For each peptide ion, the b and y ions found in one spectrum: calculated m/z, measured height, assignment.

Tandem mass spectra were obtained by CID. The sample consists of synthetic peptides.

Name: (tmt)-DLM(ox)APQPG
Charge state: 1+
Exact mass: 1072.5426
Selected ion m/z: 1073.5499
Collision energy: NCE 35
| peak_mz | int | Ion |
| :--- | :--- | :--- |
| 345.197 | 60 | b1 |
| 398.203 | 20 | y4 |
| 458.281 | 160 | b2 |
| 469.241 | 20 | y5 |
| 605.317 | 380 | b3 |
| 676.354 | 819 | b4 |
| 729.360 | 30 | y7 |
| 773.406 | 80 | b5 |
| 901.465 | 999 | b6 |
| 998.518 | 20 | b7 |

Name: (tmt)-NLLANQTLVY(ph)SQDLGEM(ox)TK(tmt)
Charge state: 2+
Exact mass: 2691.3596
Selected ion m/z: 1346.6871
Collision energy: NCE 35
| peak_mz | int | Ion |
| :--- | :--- | :--- |
| 376.276 | 30 | y1 |
| 457.297 | 170 | b2 |
| 477.323 | 60 | y2 |
| 570.381 | 350 | b3 |
| 624.359 | 100 | y3 |
| 641.418 | 300 | b4 |
| 753.401 | 30 | y4 |
| 755.461 | 320 | b5 |
| 798.365 | 20 | y11++ |
| 810.423 | 180 | y5 |
| 883.520 | 480 | b6 |
| 905.431 | 130 | y13++ |
| 923.507 | 719 | y6 |
| 969.460 | 20 | y14++ |
| 984.568 | 470 | b7 |
| 1038.534 | 190 | y7 |
| 1062.000 | 30 | y16++ |
| 1097.652 | 549 | b8 |
| 1118.542 | 80 | y17++ |
| 1166.592 | 100 | y8 |
| 1175.084 | 30 | y18++ |
| 1196.720 | 999 | b9 |
| 1253.625 | 490 | y9 |
| 1439.750 | 370 | b10 |
| 1496.654 | 589 | y10 |
| 1526.782 | 70 | b11 |
| 1595.723 | 260 | y11 |
| 1654.840 | 100 | b12 |
| 1708.807 | 210 | y12 |
| 1769.867 | 599 | b13 |
| 1809.854 | 190 | y13 |
| 1882.951 | 220 | b14 |
| 1937.913 | 30 | y14 |
| 1939.973 | 50 | b15 |

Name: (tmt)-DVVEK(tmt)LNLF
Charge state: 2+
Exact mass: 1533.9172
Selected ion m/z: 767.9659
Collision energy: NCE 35
| peak_mz | int | Ion |
| :--- | :--- | :--- |
| 345.197 | 150 | b1 |
| 444.266 | 90 | b2 |
| 515.321 | 210 | b5++ |
| 543.334 | 90 | b3 |
| 571.863 | 190 | b6++ |
| 628.884 | 999 | b7++ |
| 672.377 | 130 | b4 |
| 685.426 | 639 | b8++ |
| 863.555 | 140 | y5 |
| 992.598 | 110 | y6 |
| 1029.635 | 30 | b5 |
| 1091.666 | 130 | y7 |
| 1142.719 | 20 | b6 |
| 1190.735 | 110 | y8 |

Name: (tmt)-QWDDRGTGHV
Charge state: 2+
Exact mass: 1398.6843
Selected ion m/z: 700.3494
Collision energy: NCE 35
| peak_mz | int | Ion |
| :--- | :--- | :--- |
| 255.145 | 20 | y2 |
| 312.167 | 30 | y3 |
| 358.229 | 90 | b1 |
| 371.186 | 20 | y7++ |
| 413.214 | 30 | y4 |
| 428.699 | 10 | y8++ |
| 465.735 | 80 | b5++ |
| 470.236 | 170 | y5 |
| 494.246 | 30 | b6++ |
| 544.308 | 90 | b2 |
| 544.770 | 50 | b7++ |
| 573.281 | 140 | b8++ |
| 626.337 | 410 | y6 |
| 641.810 | 929 | b9++ |
| 659.335 | 999 | b3 |
| 741.364 | 819 | y7 |
| 774.362 | 350 | b4 |
| 856.391 | 60 | y8 |
| 930.463 | 240 | b5 |
| 1042.470 | 170 | y9 |
| 1088.532 | 10 | b7 |
| 1145.554 | 30 | b8 |

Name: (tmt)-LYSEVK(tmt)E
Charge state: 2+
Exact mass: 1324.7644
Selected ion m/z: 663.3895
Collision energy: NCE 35
| peak_mz | int | Ion |
| :--- | :--- | :--- |
| 343.254 | 519 | b1 |
| 492.266 | 140 | y6++ |
| 505.318 | 390 | y2 |
| 506.318 | 400 | b2 |
| 589.863 | 829 | b6++ |
| 593.350 | 170 | b3 |
| 604.387 | 749 | y3 |
| 722.392 | 539 | b4 |
| 733.429 | 140 | y4 |
| 820.461 | 609 | y5 |
| 821.461 | 380 | b5 |
| 983.525 | 999 | y6 |

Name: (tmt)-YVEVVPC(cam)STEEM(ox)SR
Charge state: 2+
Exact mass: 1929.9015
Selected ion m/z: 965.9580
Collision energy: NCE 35
| peak_mz | int | Ion |
| :--- | :--- | :--- |
| 393.234 | 130 | b1 |
| 492.302 | 130 | b2 |
| 621.345 | 348 | b3 |
| 720.413 | 478 | b4 |
| 819.481 | 999 | b5 |
| 916.534 | 87 | b6 |
| 1015.382 | 43 | y8 |
| 1112.435 | 652 | y9 |
| 1211.503 | 174 | y10 |
| 1310.572 | 130 | y11 |
| 1393.687 | 43 | b10 |
| 1439.614 | 87 | y12 |
| 1522.730 | 43 | b11 |
| 1538.682 | 87 | y13 |

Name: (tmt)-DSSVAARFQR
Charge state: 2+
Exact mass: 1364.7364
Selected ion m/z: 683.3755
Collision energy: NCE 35
| peak_mz | int | Ion |
| :--- | :--- | :--- |
| 345.197 | 130 | b1 |
| 432.229 | 20 | b2 |
| 450.246 | 60 | y3 |
| 458.756 | 20 | b7++ |
| 511.281 | 999 | y9++ |
| 519.261 | 20 | b3 |
| 532.290 | 20 | b8++ |
| 596.320 | 150 | b9++ |
| 618.330 | 40 | b4 |
| 689.367 | 20 | b5 |
| 748.421 | 20 | y6 |
| 760.404 | 20 | b6 |
| 847.490 | 40 | y7 |
| 916.505 | 40 | b7 |
| 934.522 | 10 | y8 |
| 1021.554 | 140 | y9 |
| 1063.573 | 20 | b8 |
| 1191.632 | 90 | b9 |

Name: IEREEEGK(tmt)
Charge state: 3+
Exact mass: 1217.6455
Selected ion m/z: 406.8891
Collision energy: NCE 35
| peak_mz | int | Ion |
| :--- | :--- | :--- |
| 188.642 | 40 | y1++ |
| 217.152 | 100 | y2++ |
| 243.134 | 170 | b2 |
| 264.642 | 10 | b4++ |
| 281.674 | 30 | y3++ |
| 329.164 | 749 | b5++ |
| 346.195 | 30 | y4++ |
| 376.276 | 340 | y1 |
| 393.685 | 869 | b6++ |
| 399.235 | 150 | b3 |
| 422.196 | 100 | b7++ |
| 433.297 | 959 | y2 |
| 488.767 | 939 | y6++ |
| 528.278 | 100 | b4 |
| 553.288 | 999 | y7++ |
| 562.340 | 130 | y3 |
| 657.320 | 210 | b5 |
| 786.363 | 60 | b6 |

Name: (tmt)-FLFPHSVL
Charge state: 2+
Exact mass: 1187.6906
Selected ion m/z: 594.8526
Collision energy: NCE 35
| peak_mz | int | Ion |
| :--- | :--- | :--- |
| 436.255 | 447 | b5++ |
| 455.261 | 45 | y4 |
| 479.771 | 999 | b6++ |
| 490.323 | 45 | b2 |
| 529.305 | 522 | b7++ |
| 552.314 | 119 | y5 |
| 637.391 | 298 | b3 |
| 734.444 | 45 | b4 |
| 871.503 | 75 | b5 |